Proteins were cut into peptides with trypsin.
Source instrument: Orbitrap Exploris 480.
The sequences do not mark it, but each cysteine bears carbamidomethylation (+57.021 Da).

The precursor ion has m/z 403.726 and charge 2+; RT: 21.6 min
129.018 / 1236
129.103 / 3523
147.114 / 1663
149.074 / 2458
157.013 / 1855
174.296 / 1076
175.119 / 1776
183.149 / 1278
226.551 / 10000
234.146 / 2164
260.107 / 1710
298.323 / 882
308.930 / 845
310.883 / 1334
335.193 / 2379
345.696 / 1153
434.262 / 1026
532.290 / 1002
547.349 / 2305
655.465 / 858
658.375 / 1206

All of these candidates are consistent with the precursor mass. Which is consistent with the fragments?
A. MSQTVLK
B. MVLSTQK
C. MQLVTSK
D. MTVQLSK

The answer is C. b and y ions matched in the spectrum: 1 for A, 2 for B, 6 for C and 2 for D.

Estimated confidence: 99%
Assignments: 129.10 y1-H2O, 335.19 y3, 547.35 y5, 234.15 y2, 260.11 b2, 147.11 y1, 658.38 y6-NH3, 434.26 y4